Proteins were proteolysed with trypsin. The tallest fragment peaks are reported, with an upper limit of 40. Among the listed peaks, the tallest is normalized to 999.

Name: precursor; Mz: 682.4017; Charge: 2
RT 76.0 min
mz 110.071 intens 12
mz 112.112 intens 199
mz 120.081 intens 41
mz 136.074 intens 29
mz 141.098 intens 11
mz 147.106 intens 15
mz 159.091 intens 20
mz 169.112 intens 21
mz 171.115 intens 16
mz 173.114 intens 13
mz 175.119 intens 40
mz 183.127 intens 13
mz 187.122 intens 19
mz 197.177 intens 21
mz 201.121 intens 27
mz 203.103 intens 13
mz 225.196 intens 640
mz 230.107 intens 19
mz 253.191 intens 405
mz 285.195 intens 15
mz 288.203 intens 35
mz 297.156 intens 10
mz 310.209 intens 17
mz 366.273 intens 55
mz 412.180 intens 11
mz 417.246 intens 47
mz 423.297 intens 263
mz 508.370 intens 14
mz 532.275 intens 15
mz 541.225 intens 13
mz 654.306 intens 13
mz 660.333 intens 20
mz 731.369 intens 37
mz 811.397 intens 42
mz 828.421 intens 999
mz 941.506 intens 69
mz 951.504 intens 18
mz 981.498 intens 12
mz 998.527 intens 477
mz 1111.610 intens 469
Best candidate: (+26)-LLIGLPAQDELR
Estimated confidence: fairly high
Monoisotopic mass: 1362.7871 Da
Error: +1.3 ppm
Intensity explained: 92%
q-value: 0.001
Stretches of unproven order: L1-L2
Annotated peaks:
175.119,y1
288.203,y2
417.246,y3
532.275,y4
660.333,y5
731.369,y6
828.421,y7
941.506,y8
998.527,y9
1111.610,y10
253.191,b2
366.273,b3
423.297,b4
811.397,y7-NH3
981.498,y9-NH3
112.112,a1
225.196,a2
297.156,internal PAQ
412.180,internal PAQD
541.225,internal PAQDE
654.306,internal PAQDEL